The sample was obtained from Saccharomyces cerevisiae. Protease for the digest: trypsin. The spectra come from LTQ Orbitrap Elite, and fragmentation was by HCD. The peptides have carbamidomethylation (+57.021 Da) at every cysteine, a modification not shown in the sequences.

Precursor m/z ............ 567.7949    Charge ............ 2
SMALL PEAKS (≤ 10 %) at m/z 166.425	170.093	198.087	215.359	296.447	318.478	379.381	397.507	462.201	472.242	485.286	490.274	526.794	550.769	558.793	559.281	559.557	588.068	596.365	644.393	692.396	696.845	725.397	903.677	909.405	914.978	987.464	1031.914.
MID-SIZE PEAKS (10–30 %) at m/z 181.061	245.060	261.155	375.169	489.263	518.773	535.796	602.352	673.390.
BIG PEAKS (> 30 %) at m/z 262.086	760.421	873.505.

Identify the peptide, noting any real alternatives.
1. NM(+15.99)LSAIK(+100.02)NK, 0.99

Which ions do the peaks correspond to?
760.421 -> y6; 873.505 -> y7; 262.086 -> b2; 673.390 -> y5; 535.796 -> precursor-CH4SO^2; 489.263 -> y3; 375.169 -> b3; 261.155 -> y2; 245.060 -> b2-NH3; 602.352 -> y4; 198.087 -> b2-CH4SO; 558.793 -> precursor-H2O^2; 559.281 -> precursor-NH3^2; 462.201 -> b4; 472.242 -> y3-NH3

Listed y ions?
y2, y3, y4, y5, y6 and y7.

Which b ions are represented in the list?
b2, b3 and b4.